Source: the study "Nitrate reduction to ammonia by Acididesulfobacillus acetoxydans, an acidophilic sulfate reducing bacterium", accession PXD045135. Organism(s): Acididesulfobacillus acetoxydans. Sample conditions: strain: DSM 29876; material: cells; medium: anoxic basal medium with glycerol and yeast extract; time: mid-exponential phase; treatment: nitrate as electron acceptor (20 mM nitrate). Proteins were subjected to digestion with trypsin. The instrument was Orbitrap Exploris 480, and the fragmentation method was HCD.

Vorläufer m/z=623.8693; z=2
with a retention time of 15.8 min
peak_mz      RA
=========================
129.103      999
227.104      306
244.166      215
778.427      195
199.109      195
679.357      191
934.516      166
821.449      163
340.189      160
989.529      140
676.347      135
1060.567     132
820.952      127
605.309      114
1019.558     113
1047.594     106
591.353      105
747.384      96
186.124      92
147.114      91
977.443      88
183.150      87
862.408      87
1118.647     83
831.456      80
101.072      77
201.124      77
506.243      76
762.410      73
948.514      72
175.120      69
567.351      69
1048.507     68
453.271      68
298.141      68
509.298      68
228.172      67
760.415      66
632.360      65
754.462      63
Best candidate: KALGVVGGYVAGR
Estimated confidence: 99%
PTMs: none; Chemical formula: C56H95N17O15; Precursor error: +3.8 ppm; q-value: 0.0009; Source protein: 8-amino-7-oxononanoate synthase (DEACI_1361, A0A8S0W2I6); Protein's organism: Acididesulfobacillus acetoxydans; Precursor neutral mass: 1245.724 Da
Peak labels: 175.120 is y1; 605.309 is y6-NH3; 679.357 is y7; 778.427 is y8; 934.516 is y10; 1047.594 is y11; 1118.647 is y12